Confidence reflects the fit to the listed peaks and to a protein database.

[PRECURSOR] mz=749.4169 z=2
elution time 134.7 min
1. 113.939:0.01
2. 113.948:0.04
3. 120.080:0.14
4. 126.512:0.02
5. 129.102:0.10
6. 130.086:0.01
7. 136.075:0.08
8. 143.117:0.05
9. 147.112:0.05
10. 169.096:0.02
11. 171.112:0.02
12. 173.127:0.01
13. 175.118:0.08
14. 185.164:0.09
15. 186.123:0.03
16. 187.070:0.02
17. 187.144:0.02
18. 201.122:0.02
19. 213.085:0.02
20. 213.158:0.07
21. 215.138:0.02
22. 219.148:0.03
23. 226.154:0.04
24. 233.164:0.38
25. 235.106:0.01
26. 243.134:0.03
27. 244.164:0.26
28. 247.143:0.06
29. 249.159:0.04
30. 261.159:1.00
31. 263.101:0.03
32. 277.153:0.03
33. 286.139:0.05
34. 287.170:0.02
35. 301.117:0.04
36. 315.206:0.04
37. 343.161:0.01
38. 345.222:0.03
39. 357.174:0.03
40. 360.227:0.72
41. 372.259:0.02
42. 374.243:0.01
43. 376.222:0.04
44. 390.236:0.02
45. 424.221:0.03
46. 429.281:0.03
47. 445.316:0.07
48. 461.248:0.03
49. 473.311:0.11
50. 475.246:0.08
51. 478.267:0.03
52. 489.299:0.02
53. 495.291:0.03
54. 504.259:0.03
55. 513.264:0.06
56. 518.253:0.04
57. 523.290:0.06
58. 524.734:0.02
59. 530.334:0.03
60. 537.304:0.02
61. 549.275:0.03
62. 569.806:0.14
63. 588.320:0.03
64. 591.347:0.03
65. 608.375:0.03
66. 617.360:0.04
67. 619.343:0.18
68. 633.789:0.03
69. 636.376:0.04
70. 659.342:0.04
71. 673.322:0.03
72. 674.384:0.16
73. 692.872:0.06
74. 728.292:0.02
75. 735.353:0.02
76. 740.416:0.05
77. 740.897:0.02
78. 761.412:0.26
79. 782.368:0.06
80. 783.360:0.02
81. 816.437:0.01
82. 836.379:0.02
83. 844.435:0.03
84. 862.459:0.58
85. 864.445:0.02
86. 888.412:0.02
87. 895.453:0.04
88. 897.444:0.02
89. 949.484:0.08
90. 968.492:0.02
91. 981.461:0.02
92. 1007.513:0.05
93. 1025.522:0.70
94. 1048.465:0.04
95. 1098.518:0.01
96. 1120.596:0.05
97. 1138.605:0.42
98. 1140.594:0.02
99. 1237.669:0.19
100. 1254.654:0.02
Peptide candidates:
- LFVLYTSGSTGKPK - 99%
Chemical formula: C70H112N16O20
Matched intensity: 80%
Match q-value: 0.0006
Precursor neutral mass: 1496.819 Da
Order not shown by the fragments: none
Fragment annotation:
261.16,b2
360.23,b3
1025.52,y10
862.46,y9
1138.61,y11
233.16,a2
244.16,y2
761.41,y8
1237.67,y12
619.34,y12(2+)
674.38,y7
120.08,imm F
569.81,y11(2+)
473.31,b4
129.10,y1-18
185.16,int VL-28
136.08,imm Y
445.32,a4
213.16,int VL
523.29,int FVLY
513.26,y10(2+)
247.14,int FV
692.87,y13(2+)
147.11,y1
1007.51,y10-18
1120.60,y11-18
740.42,precursor-18(2+)
617.36,y6
226.15,y2-18
636.38,b5
249.16,int LY-28
376.22,int VLY
530.33,y5
277.15,int LY
429.28,y4
219.15,int FV-28
608.38,a5
186.12,int GK
504.26,y10-18(2+)
740.90,precursor-17(2+)
287.17,int TGK
372.26,y3
968.49,b9
1254.65,b12
130.09,y1-17

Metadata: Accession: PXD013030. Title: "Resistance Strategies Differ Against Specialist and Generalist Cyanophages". Conditions of this sample: organism: Synechococcus; treatment: cyanophage infection. Enzyme: trypsin. Data were collected with HCD fragmentation on Q Exactive.